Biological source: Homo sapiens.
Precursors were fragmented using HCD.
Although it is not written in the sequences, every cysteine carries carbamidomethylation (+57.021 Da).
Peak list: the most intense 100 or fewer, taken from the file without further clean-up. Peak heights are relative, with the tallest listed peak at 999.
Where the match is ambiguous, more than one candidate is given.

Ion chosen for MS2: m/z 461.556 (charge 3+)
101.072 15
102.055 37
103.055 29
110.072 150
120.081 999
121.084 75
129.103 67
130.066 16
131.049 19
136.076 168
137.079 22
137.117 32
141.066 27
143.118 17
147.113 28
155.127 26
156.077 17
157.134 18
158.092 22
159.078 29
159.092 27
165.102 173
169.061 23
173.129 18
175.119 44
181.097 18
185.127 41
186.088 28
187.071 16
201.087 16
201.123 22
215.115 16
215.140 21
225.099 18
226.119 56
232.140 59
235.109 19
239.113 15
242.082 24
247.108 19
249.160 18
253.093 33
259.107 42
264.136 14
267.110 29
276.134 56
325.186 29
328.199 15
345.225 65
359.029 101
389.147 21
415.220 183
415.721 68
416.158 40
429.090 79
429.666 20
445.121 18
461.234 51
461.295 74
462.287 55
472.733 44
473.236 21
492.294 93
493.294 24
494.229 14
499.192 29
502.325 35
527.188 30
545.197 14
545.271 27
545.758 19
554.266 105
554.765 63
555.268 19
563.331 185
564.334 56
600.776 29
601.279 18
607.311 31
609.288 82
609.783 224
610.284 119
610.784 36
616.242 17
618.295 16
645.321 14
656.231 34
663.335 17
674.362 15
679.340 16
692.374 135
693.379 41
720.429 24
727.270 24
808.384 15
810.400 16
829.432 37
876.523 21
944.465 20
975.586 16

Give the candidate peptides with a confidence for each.
FQYDHEAFLGR
Probability correct: 99%
Alternative assignments: none

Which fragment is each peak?
- 175.12: y1
- 232.14: y2
- 345.23: y3
- 492.29: y4
- 563.33: y5
- 692.37: y6
- 829.43: y7
- 415.22: y7++
- 944.47: y8
- 472.73: y8++
- 554.27: y9++
- 618.30: y10++
- 276.13: b2
- 158.09: y1-NH3
- 215.12: y2-NH3
- 328.20: y3-NH3
- 674.36: y6-H2O
- 609.29: y10-H2O++
- 609.78: y10-NH3++
- 259.11: b2-NH3
- 201.09: int EA
- 225.10: int DH-CO
- 239.11: int HE-CO
- 253.09: int DH
- 267.11: int HE
- 416.16: int YDH
- 545.20: int YDHE
- 101.07: imm(Q)
- 102.06: imm(E)
- 110.07: imm(H)
- 120.08: imm(F)
- 136.08: imm(Y)
- 121.08: imm(F) M+1
- 137.08: imm(Y) M+1
- 415.72: y7++ M+1
- 473.24: y8++ M+1
- 493.29: y4 M+1
- 554.77: y9++ M+1
- 555.27: y9++ M+2
- 564.33: y5 M+1
- 610.28: y10-NH3++ M+1
- 610.78: y10-NH3++ M+2
- 693.38: y6 M+1